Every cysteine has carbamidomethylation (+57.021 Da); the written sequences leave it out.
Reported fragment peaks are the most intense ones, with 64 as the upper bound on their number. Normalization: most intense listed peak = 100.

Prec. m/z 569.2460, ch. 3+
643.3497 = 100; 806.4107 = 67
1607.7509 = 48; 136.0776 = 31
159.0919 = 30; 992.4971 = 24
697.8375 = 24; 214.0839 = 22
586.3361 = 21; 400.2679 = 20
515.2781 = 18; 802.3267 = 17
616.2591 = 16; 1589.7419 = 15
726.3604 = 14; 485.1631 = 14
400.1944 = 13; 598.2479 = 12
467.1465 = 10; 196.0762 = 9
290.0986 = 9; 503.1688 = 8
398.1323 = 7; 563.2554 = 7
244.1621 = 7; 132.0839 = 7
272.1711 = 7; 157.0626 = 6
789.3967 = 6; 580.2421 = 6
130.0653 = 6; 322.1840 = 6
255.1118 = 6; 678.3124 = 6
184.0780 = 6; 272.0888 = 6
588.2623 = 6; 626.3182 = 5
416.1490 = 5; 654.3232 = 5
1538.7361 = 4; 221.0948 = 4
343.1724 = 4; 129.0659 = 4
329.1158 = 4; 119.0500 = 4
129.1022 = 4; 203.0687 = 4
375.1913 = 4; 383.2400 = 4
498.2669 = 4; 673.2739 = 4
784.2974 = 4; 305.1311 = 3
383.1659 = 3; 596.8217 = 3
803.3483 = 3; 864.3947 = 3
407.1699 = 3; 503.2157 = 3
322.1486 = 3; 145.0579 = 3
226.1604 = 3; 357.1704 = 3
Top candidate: S(+79.97)SGSDSIWYGADRPK [0.55]; or SS(+79.97)GSDSIWYGADRPK [0.45]
Positional isomers that this scan does not fully resolve.
Ion assignments under the best match: 244.1621 = y2 +PK, 400.2679 = y3 +R, 586.3361 = y5 +AD, 643.3497 = y6 +G, 322.1840 = y6²⁺, 806.4107 = y7 +Y, 992.4971 = y8 +W, 654.3232 = y11²⁺ +DSI, 697.8375 = y12²⁺ +S, 726.3604 = y13²⁺ +G, 1538.7361 = y14 +S, 129.1022 = y1-H2O, 383.2400 = y3-NH3, 498.2669 = y4-NH3, 626.3182 = y6-NH3, 789.3967 = y7-NH3, 157.0626 = b2-H3PO4, 214.0839 = b3-H3PO4, 416.1490 = b5-H3PO4, 503.1688 = b6-H3PO4, 616.2591 = b7-H3PO4, 802.3267 = b8-H3PO4, 129.0659 = GA internal, 203.0687 = SD internal, 221.0948 = YG internal, 272.0888 = SDS-H2O internal, 290.0986 = SDS internal, 343.1724 = ADR internal, 400.1944 = GADR internal, 407.1699 = WYG internal, 136.0776 = imm Y, 159.0919 = imm W

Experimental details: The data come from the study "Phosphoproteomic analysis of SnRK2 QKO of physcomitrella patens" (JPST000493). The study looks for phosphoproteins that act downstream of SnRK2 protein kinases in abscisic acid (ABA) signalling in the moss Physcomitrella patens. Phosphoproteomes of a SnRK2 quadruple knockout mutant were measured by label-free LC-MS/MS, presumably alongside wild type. Proteolysis: trypsin. MS/MS acquired on TripleTOF 5600.